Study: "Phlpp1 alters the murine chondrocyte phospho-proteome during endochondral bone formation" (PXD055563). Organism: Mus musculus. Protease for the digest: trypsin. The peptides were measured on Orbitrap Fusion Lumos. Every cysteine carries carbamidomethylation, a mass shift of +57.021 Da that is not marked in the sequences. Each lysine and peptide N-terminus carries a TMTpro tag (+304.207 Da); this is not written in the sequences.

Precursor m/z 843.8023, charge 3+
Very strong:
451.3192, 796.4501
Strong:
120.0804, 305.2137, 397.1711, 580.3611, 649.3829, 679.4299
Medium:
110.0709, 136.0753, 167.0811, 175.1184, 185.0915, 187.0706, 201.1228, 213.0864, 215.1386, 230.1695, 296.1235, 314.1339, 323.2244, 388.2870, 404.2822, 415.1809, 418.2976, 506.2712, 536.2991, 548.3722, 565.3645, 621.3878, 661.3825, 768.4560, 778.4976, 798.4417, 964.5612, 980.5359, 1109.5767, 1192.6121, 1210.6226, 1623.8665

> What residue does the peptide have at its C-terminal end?
That is lysine (K).

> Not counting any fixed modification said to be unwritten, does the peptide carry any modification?
No modification to report.

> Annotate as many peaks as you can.
451.3192: y1 +K | 580.3611: y2 +E | 679.4299: y3 +V | 778.4976: y4 +V | 964.5612: y6 +GE | 536.2991: b3 +SSG | 649.3829: b4 +I | 796.4501: b5 +F | 980.5359: b7 +PS | 1109.5767: b8 +E | 1210.6226: b9 +T | 1192.6121: b9-H2O | 621.3878: a4 | 768.4560: a5 | 167.0811: int(PS-H2O) | 185.0915: int(PS) | 187.0706: int(GE) | 215.1386: int(TL) | 296.1235: int(PSE-H2O) | 314.1339: int(PSE) | 415.1809: int(PSET) | 120.0804: Imm-F | 305.2137: tag ion

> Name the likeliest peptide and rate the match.
SSGIFPSETLEIGEVVEK (firm, 99%)

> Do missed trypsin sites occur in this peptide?
It has none.

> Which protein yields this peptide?
A-kinase anchor protein 9 (Akap9, Q70FJ1), residues 893 to 910.

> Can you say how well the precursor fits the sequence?
m/z (calc) = 843.8030; error = -0.8 ppm.